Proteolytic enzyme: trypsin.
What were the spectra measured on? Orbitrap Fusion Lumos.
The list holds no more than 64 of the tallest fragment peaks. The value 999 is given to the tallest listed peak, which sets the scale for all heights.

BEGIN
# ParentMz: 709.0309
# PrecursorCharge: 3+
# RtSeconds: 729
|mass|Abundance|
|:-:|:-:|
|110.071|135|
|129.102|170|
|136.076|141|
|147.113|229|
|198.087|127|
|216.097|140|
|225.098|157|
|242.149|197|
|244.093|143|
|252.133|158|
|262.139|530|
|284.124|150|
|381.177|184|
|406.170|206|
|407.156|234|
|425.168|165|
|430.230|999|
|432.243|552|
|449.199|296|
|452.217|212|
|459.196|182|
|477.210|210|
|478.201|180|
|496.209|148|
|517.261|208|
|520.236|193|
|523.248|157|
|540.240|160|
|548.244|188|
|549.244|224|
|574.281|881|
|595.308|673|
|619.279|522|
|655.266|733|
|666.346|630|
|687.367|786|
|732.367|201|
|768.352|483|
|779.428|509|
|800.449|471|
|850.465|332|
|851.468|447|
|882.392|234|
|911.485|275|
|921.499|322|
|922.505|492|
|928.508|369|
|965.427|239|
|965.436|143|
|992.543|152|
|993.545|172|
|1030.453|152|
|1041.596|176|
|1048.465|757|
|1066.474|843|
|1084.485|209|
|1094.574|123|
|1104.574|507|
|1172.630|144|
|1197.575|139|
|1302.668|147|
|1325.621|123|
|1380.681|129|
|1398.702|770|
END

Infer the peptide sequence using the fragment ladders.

A neutral mass of 2124.071 Da follows from the precursor at m/z 709.0309 with charge 3+.

y series, read from the C-terminus, starting from water plus a proton (19.018):
y1 147.113: +128.095 = K
y 430.230: +283.117 = tentatively P + W, order unknown
y 517.261: +87.031 = S
y 574.281: +57.020 = G
y 687.367: +113.086 = L/I
y 800.449: +113.082 = L/I
y 928.508: +128.059 = Q
y 1041.596: +113.088 = L/I
Step from the last y ion to MH+: 1083.48 = an unread stretch

b-ion series, N-terminus onward, starting at 1.007 (a proton):
b2 225.098: +224.091 = tentatively H + S, order unknown
b 540.240: +315.142 = an unread stretch
b 655.266: +115.026 = D
b 768.352: +113.086 = L/I
b 882.392: +114.040 = N
b 1084.485: +202.093 = tentatively A + M, or T + T, order unknown
b 1197.575: +113.090 = L/I
b 1325.621: +128.046 = Q

So far the sequence reads {224.091}{315.142}DLN{202.093}LQLLGS{283.117}K, with masses in place of the unread parts. Read L as L or I.

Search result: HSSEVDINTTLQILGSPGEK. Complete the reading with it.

HS accounts for the 224.091 gap (calc. 224.091).
SEV accounts for the 315.142 gap (calc. 315.143).
TT accounts for the 202.093 gap (calc. 202.095).
PGE accounts for the 283.117 gap (calc. 283.117).
The whole peptide comes to 2124.070 Da, against 2124.071 measured.

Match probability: 0.99
What each peak is:
147.113 → y_1+
430.230 → y_4+
517.261 → y_5+
574.281 → y_6+
687.367 → y_7+
800.449 → y_8+
928.508 → y_9+
1041.596 → y_10+
225.098 → b_2+
540.240 → b_5+
655.266 → b_6+
768.352 → b_7+
882.392 → b_8+
1084.485 → b_10+
1197.575 → b_11+
1325.621 → b_12+
129.102 → y_1-H2O+
911.485 → y_9-NH3+
965.436 → b_9-H2O+
1066.474 → b_10-H2O+
284.124 → PGE internal
110.071 → imm H